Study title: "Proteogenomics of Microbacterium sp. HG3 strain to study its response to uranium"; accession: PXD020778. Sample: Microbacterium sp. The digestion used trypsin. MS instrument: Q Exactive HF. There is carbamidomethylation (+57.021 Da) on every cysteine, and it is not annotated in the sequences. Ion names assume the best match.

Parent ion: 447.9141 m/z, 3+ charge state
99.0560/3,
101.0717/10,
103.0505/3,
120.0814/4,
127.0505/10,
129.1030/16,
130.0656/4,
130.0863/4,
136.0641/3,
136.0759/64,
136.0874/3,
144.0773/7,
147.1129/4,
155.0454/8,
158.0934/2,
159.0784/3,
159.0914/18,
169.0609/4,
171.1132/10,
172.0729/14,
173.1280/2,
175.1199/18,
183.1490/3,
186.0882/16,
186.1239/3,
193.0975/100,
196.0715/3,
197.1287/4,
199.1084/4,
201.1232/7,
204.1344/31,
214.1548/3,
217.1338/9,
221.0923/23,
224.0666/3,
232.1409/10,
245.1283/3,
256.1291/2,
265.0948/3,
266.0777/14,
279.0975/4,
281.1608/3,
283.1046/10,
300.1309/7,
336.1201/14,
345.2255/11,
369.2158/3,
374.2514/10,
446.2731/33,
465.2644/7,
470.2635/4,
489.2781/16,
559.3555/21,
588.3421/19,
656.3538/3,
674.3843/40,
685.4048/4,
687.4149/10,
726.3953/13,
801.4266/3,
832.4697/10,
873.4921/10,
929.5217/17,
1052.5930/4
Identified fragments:
mz,ion
147.1129,y1 +K
204.1344,y2 +G
685.4048,y6
832.4697,y7 +F
929.5217,y8 +P
465.2644,y8^2
172.0729,b2 +NG
300.1309,b3 +Q
129.1030,y1-18
130.0863,y1-17
186.1239,y2-18
155.0454,b2-17
283.1046,b3-17
144.0773,a2
101.0717,Imm-Q
120.0814,Imm-F
Matches:
  NGQLPFLRPDGK, 99%
Formula: C60H96N18O17
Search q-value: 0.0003
Measured neutral mass: 1340.720 Da
Residues whose order the peaks leave open: N1-G2, L7-D10
Probable second peptide in the scan: TPSAIWVVDAKR [z=3] - y1 175.1199, b2 199.1084, y3 374.2514, b5 470.2635, y4 489.2781, y6 687.4149, y7 873.4921